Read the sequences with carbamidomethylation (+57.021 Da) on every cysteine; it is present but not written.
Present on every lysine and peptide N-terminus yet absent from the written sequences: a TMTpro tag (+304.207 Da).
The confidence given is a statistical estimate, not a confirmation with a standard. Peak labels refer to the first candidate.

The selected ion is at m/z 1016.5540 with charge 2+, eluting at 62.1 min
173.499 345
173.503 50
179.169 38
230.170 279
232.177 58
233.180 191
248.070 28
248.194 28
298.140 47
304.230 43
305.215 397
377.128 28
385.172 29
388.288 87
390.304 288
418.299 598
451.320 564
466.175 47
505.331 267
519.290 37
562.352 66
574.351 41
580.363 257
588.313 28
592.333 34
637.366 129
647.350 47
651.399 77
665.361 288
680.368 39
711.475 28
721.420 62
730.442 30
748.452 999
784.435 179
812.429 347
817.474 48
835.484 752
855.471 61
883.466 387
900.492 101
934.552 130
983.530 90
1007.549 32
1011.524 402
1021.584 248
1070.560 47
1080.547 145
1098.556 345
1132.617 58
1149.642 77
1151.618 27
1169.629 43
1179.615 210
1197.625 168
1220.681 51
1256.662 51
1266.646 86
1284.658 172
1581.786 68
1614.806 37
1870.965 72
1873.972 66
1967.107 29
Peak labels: y1 +K at 451.32; y2 +E at 580.36; y3 +A at 651.40; y4 +P at 748.45; y5 +S at 835.48; y6 +V at 934.55; y7 +S at 1021.58; y8 +Q at 1149.64; y9 +A at 1220.68; y12 +SCF at 1614.81; b1 +L at 418.30; b2 +S at 505.33; b3 +C at 665.36; b4 +F at 812.43; b5 +A at 883.47; b6 +Q at 1011.52; b7 +S at 1098.56; b8 +V at 1197.63; b9 +S at 1284.66; b12 +PAE at 1581.79; y2-18 at 562.35; y4-18 at 730.44; y5-18 at 817.47; y8-17 at 1132.62; b3-18 at 647.35; b7-18 at 1080.55; b8-18 at 1179.62; b9-18 at 1266.65; a1 at 390.30; a3 at 637.37; a4 at 784.44; a5 at 855.47; a6 at 983.53; a7 at 1070.56; a8 at 1169.63; a9 at 1256.66; p-18^2+ at 1007.55; SC internal at 248.07; PAE internal at 298.14; SPAE internal at 385.17; SCFA internal at 466.18; cleaved tag at 305.22
Call: LSCFAQSVSPAEK, near certain
Elemental formula: C77[13C]14H148N18[15N]4O27S
Calculated monoisotopic mass: 2031.0956 Da
Intensity explained: 83%
Bonds covered: 12 of 12
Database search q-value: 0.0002
Species: Rattus norvegicus
Observed mass: 2031.093 Da
Order taken from the database: none

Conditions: The sample derives from Rattus norvegicus. The sample: material: whole brain. Digestion enzyme: trypsin. MS2 spectra: HCD, acquired on Orbitrap Fusion.